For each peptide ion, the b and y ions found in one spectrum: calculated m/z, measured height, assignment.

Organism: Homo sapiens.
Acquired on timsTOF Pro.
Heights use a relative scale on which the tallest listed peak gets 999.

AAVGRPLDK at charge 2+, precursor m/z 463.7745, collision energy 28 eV
262.140  32 (y2); 375.224  358 (y3);
455.272  401 (b5); 472.277  175 (y4);
628.378  577 (y5); 665.409  311 (b7);
685.399  999 (y6); 780.436  462 (b8);
784.468  577 (y7); 855.505  351 (y8)

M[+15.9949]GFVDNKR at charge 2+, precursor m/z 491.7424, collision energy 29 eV
417.257  999 (y3); 532.284  817 (y4);
631.352  701 (y5); 778.421  586 (y6);
835.442  672 (y7)

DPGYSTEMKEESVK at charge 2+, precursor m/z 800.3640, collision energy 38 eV
270.108  999 (b3); 433.172  245 (b4);
520.204  881 (b5); 591.298  173 (y5);
750.294  608 (b7); 850.434  427 (y7);
1080.524  545 (y9); 1138.472  445 (b10);
1167.556  518 (y10); 1387.641  618 (y12)

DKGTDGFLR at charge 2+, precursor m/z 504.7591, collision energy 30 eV
244.129  315 (b2); 288.203  350 (y2);
301.151  330 (b3); 402.198  420 (b4);
492.293  404 (y4); 517.225  525 (b5);
607.320  113 (y5); 708.367  206 (y6);
765.389  999 (y7)

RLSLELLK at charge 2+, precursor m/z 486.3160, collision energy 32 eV
260.197  239 (y2); 357.224  556 (b3);
470.309  172 (b4); 502.324  212 (y4);
599.351  999 (b5); 615.408  197 (y5);
712.435  439 (b6); 825.519  329 (b7)

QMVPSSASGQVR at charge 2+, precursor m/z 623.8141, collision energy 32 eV
260.106  245 (b2); 359.175  781 (b3);
402.246  999 (y3); 701.329  463 (b7);
845.382  926 (b9); 888.453  972 (y9);
987.522  881 (y10)

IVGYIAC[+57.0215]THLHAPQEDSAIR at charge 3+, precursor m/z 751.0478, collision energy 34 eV
270.181  500 (b3); 433.245  586 (b4);
446.272  592 (y4); 458.230  999 (y8++);
493.749  691 (y9++); 546.329  512 (b5);
564.797  456 (b10++); 617.366  358 (b6);
618.820  530 (y11++); 690.342  691 (y6);
817.889  721 (y14++); 818.400  635 (y7);
853.407  808 (y15++); 909.949  598 (y16++);
915.453  444 (y8); 986.490  740 (y9);
1015.503  179 (b9); 1019.992  919 (y18++);
1069.526  55 (y19++); 1123.549  524 (y10);
1373.692  247 (y12); 1474.740  345 (y13)

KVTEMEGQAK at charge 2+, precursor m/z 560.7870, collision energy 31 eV
532.273  550 (y5); 663.313  999 (y6);
718.344  764 (b6); 792.356  255 (y7);
893.403  866 (y8); 903.424  826 (b8);
992.472  398 (y9)

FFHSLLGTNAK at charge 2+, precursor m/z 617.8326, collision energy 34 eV
432.203  679 (b3); 490.262  542 (y5);
519.235  456 (b4); 603.346  611 (y6);
632.319  308 (b5); 716.430  555 (y7);
745.403  370 (b6); 803.462  999 (y8);
940.521  413 (y9); 1087.589  462 (y10)

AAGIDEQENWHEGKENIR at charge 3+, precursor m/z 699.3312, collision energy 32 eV
313.187  47 (b4); 428.214  190 (b5);
491.757  575 (y8++); 531.289  393 (y4);
557.257  225 (b6); 641.818  342 (y10++);
706.339  381 (y11++); 716.405  692 (y6);
719.305  474 (b13++); 770.369  451 (y12++);
783.353  202 (b14++); 814.358  109 (b8);
834.890  533 (y13++); 845.448  288 (y7);
892.403  999 (y14++); 948.945  451 (y15++);
977.456  707 (y16++); 982.506  377 (y8);
1012.975  513 (y17++); 1168.586  257 (y9);
1282.629  167 (y10)

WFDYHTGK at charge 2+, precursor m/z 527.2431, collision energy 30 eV
204.134  81 (y2); 305.182  447 (y3);
334.155  244 (b2); 442.241  955 (y4);
449.182  227 (b3); 605.304  583 (y5);
720.331  563 (y6); 749.304  194 (b5);
850.352  183 (b6); 867.400  999 (y7);
907.373  180 (b7)